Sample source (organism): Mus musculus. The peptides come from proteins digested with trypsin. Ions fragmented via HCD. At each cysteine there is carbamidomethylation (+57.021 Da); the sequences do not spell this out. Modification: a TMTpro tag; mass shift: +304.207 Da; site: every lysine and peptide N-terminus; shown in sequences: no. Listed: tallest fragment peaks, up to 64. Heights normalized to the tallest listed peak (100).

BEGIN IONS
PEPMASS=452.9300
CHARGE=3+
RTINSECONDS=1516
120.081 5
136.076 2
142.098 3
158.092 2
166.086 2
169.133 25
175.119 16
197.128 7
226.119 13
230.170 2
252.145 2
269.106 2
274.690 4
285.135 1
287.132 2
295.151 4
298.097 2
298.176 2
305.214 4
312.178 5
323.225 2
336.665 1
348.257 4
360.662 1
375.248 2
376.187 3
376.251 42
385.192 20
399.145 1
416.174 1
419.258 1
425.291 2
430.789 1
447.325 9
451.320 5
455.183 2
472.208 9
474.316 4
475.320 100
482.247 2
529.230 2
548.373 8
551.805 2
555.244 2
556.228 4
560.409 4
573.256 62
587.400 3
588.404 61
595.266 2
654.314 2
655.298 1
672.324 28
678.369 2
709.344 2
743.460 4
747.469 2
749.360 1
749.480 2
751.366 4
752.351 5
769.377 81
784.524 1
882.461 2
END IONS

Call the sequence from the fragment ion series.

Precursor at m/z 452.9300 and 3+, hence neutral mass 1355.768 Da.

y ions: C-terminus first, starting mass water plus a proton (19.018):
y1 175.119: +156.101 = R
y2 312.178: +137.059 = H
y3 472.208: +160.030 = C(+57.02)
y4 573.256: +101.048 = T
y5 672.324: +99.068 = V
y6 769.377: +97.053 = P
y7 882.461: +113.084 = L/I
Step from the last y ion to MH+: 474.31 = a mass that would fit A + V, or G + L/I, after taking off the terminal +304.21

We read the b series from the N-terminus, starting from a proton (1.007):
b1 376.251: +375.244 = A with the terminal +304.21
b2 475.320: +99.069 = V
b3 588.404: +113.084 = L/I
b5 784.524: +196.120 = a mass that would fit P + V

The sequence assigned to this spectrum is AVLPVTCHR, and its computed mass is 1355.767 Da. The ladders do not distinguish L from I.

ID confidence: 0.99
Ion assignments: 475.320 (b2), 769.377 (y6), 573.256 (y4), 588.404 (b3), 376.251 (b1), 672.324 (y5), 169.133 (internal PV-CO), 385.192 (y6++), 175.119 (y1), 472.208 (y3), 447.325 (a2), 197.128 (internal PV), 752.351 (y6-NH3), 312.178 (y2), 560.409 (a3), 305.214 (whole tag), 348.257 (a1), 556.228 (y4-NH3), 295.151 (y2-NH3), 751.366 (y6-H2O), 376.187 (y6-H2O++), 595.266 (internal PVTCH), 287.132 (y4++), 882.461 (y7), 455.183 (y3-NH3), 158.092 (y1-NH3), 654.314 (y5-H2O), 298.176 (internal PVT), 298.097 (internal CH), 555.244 (y4-H2O), 784.524 (b5), 336.665 (y5++), 399.145 (internal TCH), 655.298 (y5-NH3)